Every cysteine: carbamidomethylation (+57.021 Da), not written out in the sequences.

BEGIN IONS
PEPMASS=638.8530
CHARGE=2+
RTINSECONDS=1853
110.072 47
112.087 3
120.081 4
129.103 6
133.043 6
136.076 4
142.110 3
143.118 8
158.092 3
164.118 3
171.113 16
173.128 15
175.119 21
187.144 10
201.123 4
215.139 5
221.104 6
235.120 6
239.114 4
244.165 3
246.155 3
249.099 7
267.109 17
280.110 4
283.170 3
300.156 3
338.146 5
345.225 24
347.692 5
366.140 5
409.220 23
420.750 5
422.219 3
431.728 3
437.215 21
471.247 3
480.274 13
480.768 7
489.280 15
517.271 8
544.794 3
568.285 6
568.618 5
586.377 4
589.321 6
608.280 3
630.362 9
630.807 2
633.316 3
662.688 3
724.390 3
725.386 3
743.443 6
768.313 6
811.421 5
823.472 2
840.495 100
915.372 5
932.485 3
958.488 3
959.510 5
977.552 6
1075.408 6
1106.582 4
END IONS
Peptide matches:
1. VAEHPLLGDGIR - confident
Elemental formula: C56H93N17O17
Theoretical neutral mass: 1275.6935 Da
Mass error: -1.6 ppm
Bonds covered: 9 of 11
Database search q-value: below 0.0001
Neutral mass: 1275.691 Da
Peak identities: 110.072 imm H, 112.087 imm R-NH3, 143.118 a(2), 158.092 y(1)-NH3, 171.113 b(2), 175.119 y(1), 235.120 int HP, 239.114 int EH-CO, 249.099 int EH-H2O, 267.109 int EH, 300.156 b(3), 338.146 int AEH, 345.225 y(3), 409.220 a(4), 420.750 y(8)^2+, 437.215 b(4), 480.274 y(9)-H2O^2+, 480.768 y(9)-NH3^2+, 489.280 y(9)^2+, 517.271 y(5), 544.794 y(10)-H2O^2+, 589.321 y(11)^2+, 630.362 y(6), 743.443 y(7), 823.472 y(8)-NH3, 840.495 y(8), 932.485 b(9), 977.552 y(9)

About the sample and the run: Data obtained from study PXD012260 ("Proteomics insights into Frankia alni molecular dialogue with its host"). This sample is of Frankia alni ACN14a origin. Conditions of this sample: strain: ACN14a. Peptides were generated by digestion with trypsin. Instrument = Q Exactive.